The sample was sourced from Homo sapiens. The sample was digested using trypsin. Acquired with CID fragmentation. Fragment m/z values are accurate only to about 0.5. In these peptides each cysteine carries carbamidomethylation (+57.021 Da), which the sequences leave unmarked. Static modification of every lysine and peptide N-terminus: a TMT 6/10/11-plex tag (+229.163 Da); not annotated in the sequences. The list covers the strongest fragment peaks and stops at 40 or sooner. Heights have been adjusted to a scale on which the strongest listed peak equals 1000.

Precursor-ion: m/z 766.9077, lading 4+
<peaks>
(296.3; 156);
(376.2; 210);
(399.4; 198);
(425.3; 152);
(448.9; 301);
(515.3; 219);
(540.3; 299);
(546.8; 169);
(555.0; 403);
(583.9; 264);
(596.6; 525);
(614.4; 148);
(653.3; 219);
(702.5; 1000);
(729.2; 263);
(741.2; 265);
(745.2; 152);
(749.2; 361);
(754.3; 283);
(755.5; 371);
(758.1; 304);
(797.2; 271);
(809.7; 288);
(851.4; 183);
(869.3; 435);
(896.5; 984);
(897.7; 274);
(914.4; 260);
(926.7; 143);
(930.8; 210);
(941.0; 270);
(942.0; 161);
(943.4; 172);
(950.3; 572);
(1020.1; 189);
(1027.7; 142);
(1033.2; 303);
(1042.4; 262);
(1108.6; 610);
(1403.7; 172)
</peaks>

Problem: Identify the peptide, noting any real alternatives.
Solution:
#1 TALVDGQIFCLHGGLSPSIDTLDHIR (prob. 99%)

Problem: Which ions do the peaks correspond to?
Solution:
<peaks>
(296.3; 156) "none";
(376.2; 210) "none";
(399.4; 198) "none";
(425.3; 152) "y3+";
(448.9; 301) "none";
(515.3; 219) "b3+";
(540.3; 299) "y4+";
(546.8; 169) "none";
(555.0; 403) "none";
(583.9; 264) "y10++";
(596.6; 525) "none";
(614.4; 148) "b4+";
(653.3; 219) "y5+";
(702.5; 1000) "none";
(729.2; 263) "b5+";
(741.2; 265) "y14++";
(745.2; 152) "none";
(749.2; 361) "none";
(754.3; 283) "y6+";
(755.5; 371) "none";
(758.1; 304) "none";
(797.2; 271) "none";
(809.7; 288) "y15++";
(851.4; 183) "y7-H2O+";
(869.3; 435) "y7+";
(896.5; 984) "b7-H2O+";
(897.7; 274) "none";
(914.4; 260) "b7+";
(926.7; 143) "b24+++";
(930.8; 210) "none";
(941.0; 270) "b16-H2O++";
(942.0; 161) "none";
(943.4; 172) "none";
(950.3; 572) "b16++";
(1020.1; 189) "none";
(1027.7; 142) "none";
(1033.2; 303) "none";
(1042.4; 262) "b18++";
(1108.6; 610) "none";
(1403.7; 172) "none"
</peaks>